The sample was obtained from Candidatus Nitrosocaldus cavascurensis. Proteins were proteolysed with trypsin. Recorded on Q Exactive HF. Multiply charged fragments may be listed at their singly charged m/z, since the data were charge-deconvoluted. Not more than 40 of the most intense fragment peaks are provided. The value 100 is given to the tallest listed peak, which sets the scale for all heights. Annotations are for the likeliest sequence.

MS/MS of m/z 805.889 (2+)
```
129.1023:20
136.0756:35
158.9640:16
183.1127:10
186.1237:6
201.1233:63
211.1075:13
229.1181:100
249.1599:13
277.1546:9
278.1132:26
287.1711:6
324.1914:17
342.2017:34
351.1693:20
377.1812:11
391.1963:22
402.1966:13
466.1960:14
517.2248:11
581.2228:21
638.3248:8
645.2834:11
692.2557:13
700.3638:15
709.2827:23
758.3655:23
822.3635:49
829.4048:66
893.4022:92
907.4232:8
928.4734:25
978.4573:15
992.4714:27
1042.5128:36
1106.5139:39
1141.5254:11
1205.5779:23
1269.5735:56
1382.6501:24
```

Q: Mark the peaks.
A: 129.1023 -> y1-H2O | 136.0756 -> Imm-Y | 201.1233 -> a2 | 211.1075 -> b2-H2O | 229.1181 -> b2 | 249.1599 -> IY-CO internal | 277.1546 -> IY internal | 278.1132 -> YN internal | 287.1711 -> y3-CH4SO | 324.1914 -> b3-H2O | 342.2017 -> b3 | 351.1693 -> y3 | 377.1812 -> YNV internal | 391.1963 -> IYN internal | 402.1966 -> y4-CH4SO | 466.1960 -> y4 | 517.2248 -> y5-CH4SO | 581.2228 -> y5 | 645.2834 -> y6-CH4SO | 692.2557 -> y6-NH3 | 700.3638 -> b6-H2O | 709.2827 -> y6 | 758.3655 -> y7-CH4SO | 822.3635 -> y7 | 829.4048 -> y8-CH4SO | 893.4022 -> y8 | 928.4734 -> y9-CH4SO | 992.4714 -> y9 | 1042.5128 -> y10-CH4SO | 1106.5139 -> y10 | 1205.5779 -> y11-CH4SO | 1269.5735 -> y11 | 1382.6501 -> y12

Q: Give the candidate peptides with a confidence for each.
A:
1) EVIYNVALQDDGM[Oxidation]K | 0.99

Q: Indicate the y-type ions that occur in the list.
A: y3, y4, y5, y6, y7, y8, y9, y10, y11 and y12.